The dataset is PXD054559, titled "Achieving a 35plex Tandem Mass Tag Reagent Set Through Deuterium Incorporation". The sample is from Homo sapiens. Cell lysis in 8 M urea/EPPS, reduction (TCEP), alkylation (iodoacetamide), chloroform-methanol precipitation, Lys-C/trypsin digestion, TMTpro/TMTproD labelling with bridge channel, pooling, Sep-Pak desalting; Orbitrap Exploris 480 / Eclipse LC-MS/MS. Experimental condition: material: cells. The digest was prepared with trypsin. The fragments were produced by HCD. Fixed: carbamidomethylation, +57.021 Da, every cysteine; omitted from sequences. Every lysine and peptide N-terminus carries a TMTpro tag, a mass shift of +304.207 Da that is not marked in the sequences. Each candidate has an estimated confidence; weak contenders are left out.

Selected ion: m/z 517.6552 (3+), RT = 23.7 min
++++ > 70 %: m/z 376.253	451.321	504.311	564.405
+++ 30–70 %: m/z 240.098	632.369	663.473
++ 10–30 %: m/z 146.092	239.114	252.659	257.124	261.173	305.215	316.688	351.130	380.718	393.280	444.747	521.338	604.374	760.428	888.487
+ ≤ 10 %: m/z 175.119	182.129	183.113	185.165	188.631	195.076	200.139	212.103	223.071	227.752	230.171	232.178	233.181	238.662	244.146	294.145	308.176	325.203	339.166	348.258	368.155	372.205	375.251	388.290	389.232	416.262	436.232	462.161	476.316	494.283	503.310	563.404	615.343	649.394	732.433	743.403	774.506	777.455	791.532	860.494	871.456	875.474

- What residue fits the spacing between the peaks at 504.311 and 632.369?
  The distance between the peaks is 128.058, which fits the residue mass of glutamine (Q), 128.059.

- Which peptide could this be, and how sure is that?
  AQQQQVLK
Match confidence: 99%

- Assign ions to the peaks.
  451.321  y1
564.405  y2
663.473  y3
791.532  y4
376.253  b1
504.311  b2
632.369  b3
760.428  b4
888.487  b5
774.506  y4-17
615.343  b3-17
743.403  b4-17
871.456  b5-17
348.258  a1
476.316  a2
604.374  a3
732.433  a4
860.494  a5
257.124  int. QQ
305.215  cleaved tag

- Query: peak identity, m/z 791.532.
  Ion y4 is the peak at m/z 791.532: the last 4 residues (QVLK), charge 1+.

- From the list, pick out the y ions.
  y1, y2, y3 and y4.

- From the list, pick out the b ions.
  b1, b2, b3, b4 and b5.

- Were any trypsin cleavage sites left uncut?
  None were missed.